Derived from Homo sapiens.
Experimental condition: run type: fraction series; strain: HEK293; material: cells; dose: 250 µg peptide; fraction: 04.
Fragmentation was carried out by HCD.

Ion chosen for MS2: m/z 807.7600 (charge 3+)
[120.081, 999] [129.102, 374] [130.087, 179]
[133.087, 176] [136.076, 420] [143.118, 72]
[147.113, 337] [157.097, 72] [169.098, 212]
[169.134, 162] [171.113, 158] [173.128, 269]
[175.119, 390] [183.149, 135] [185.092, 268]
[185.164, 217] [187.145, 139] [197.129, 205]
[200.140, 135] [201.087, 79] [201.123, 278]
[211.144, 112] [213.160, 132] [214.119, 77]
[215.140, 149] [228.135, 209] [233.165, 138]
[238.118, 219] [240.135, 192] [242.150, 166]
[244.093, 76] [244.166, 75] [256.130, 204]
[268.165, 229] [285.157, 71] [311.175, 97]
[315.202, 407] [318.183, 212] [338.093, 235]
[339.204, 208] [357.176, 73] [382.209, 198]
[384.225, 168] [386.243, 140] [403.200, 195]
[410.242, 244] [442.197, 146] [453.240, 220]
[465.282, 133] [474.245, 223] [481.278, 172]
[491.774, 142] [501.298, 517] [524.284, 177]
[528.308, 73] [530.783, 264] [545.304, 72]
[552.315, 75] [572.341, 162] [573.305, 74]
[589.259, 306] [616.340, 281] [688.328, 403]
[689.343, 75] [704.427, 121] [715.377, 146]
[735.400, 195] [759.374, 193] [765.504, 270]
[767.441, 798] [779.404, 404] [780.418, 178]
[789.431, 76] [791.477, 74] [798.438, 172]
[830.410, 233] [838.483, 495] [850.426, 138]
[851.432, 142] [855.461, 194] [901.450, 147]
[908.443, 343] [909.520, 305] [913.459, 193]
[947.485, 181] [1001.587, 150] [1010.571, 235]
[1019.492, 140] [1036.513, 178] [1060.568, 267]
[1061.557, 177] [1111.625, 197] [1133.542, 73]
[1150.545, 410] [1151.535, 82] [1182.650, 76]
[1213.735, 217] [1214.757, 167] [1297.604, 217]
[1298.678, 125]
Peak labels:
imm(F): 120.081
y9: 767.441
y10: 838.483
y3: 315.202
b7: 688.328
y1-H2O: 129.102
y1: 147.113
b6: 589.259
y11: 909.520
y2-NH3: 201.123
y25-H2O++: 1060.568
PVAAA internal: 410.242
y12: 1010.571
b9: 830.410
APV internal: 268.165
AFV internal: 318.183
AAPV internal: 339.204
a3: 256.130
PAAAA internal: 382.209
y13: 1111.625
PSAF internal: 403.200
b8: 759.374
AAP internal: 240.135
y1-NH3: 130.087
y9++: 384.225
VAA internal: 242.150
b10: 901.450
b5: 442.197
y4: 386.243
y2-H2O: 200.140
AAAP internal: 311.175
AAA internal: 214.119
y14: 1182.650
PSAFVA internal: 573.305
y6: 528.308
AAAA internal: 285.157
Best candidate: ADPSAFVAAAPVAAATTAAPAAAAAPAK
Confidence: 99%
Also possible: none
Calculated mass: 2420.2700 Da | Precursor error: -4.9 ppm | Intensity explained: 44% | Cleavages seen: 16 of 27 | Observed mass: 2420.258 Da